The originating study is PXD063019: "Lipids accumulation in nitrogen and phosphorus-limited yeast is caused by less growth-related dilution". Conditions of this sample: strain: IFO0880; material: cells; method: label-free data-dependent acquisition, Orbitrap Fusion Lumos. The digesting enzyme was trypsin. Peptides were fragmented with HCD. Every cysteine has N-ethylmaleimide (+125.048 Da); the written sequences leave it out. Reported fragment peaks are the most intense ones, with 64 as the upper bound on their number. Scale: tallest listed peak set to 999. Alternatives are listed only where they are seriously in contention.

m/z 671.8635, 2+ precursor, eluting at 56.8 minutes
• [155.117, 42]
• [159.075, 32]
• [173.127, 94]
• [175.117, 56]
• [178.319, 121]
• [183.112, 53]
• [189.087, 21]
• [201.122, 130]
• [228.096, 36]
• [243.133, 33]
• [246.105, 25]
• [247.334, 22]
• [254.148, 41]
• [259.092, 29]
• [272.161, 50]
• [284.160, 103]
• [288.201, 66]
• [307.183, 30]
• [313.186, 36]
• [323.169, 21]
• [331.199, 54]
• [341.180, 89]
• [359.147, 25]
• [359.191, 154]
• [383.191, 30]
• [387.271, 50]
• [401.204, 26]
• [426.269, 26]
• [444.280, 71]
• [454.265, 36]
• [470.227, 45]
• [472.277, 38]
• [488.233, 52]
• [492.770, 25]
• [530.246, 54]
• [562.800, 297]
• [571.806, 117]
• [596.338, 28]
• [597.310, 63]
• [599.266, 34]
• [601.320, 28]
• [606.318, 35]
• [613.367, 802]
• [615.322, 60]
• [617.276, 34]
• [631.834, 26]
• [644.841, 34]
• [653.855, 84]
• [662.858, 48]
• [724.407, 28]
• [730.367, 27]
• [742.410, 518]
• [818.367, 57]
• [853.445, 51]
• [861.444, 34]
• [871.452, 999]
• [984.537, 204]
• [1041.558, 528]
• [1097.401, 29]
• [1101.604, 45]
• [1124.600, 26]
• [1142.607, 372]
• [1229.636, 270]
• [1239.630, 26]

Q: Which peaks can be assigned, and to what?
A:
| m/z | ion |
|---|---|
| 159.075 | int(TG) |
| 173.127 | a2 |
| 175.117 | y1 |
| 183.112 | b2-H2O |
| 189.087 | int(ST) |
| 201.122 | b2 |
| 243.133 | int(LE) |
| 254.148 | int(TGL-H2O) |
| 259.092 | int(EE) |
| 272.161 | int(TGL) |
| 284.160 | b3-H2O |
| 288.201 | y2 |
| 331.199 | a4 |
| 341.180 | b4-H2O |
| 359.191 | b4 |
| 387.271 | y3 |
| 401.204 | int(TGLE) |
| 444.280 | a5 |
| 454.265 | b5-H2O |
| 472.277 | b5 |
| 492.770 | y8^2+ |
| 562.800 | y10-H2O^2+ |
| 571.806 | y10^2+ |
| 596.338 | y5-NH3 |
| 601.320 | b6 |
| 606.318 | y11-H2O^2+ |
| 613.367 | y5 |
| 615.322 | y11^2+ |
| 662.858 | prec-H2O^2+ |
| 730.367 | b7 |
| 742.410 | y6 |
| 853.445 | y7-H2O |
| 871.452 | y7 |
| 984.537 | y8 |
| 1041.558 | y9 |
| 1124.600 | y10-H2O |
| 1142.607 | y10 |
| 1229.636 | y11 |

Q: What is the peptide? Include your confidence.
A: ISTGLEEPEVLR (confidence 99%)

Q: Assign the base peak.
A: Peak at m/z 871.452, assigned y7: the last 7 residues (EEPEVLR), charge 1+.

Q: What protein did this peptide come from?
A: Putative cystathionine gamma-synthase (FGENESH: predicted gene_16.105, A0A0K3CQE2, Rhodotorula toruloides), residues 738 to 749; it is shared, with other genes numbering 1.